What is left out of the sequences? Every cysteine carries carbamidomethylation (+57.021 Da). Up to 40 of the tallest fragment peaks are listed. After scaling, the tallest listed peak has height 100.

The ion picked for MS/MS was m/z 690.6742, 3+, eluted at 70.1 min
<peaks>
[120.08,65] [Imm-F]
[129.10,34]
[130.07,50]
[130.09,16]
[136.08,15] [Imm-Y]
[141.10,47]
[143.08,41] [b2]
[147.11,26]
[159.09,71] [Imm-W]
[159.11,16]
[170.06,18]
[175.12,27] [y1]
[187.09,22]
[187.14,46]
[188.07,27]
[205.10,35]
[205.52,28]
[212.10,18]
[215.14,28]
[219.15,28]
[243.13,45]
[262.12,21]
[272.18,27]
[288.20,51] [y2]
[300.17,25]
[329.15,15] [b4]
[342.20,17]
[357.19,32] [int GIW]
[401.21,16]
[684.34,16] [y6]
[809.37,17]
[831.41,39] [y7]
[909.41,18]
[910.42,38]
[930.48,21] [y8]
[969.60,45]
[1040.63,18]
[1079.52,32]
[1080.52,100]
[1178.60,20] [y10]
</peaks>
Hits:
1. AAEGIWTYTFVFSHGDLR [90%]
Molecular formula: C97H136N24O27; Protein: NACHT, LRR and PYD domains-containing protein 9 (NLRP9, Q7RTR0); Position in protein: 399-416; Species: Homo sapiens; Termini: one end was not made by the enzyme; Stretches of unproven order: E3-G4, I5-Y8, T9-F10, S13-D16

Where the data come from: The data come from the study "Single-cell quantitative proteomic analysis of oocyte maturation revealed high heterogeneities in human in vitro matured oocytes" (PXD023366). The sample derives from Homo sapiens. Sample conditions: material: oocyte (single cell); time: metaphase II; treatment: in vivo maturation. The protease here was trypsin. Instrument: Q Exactive HF, HCD.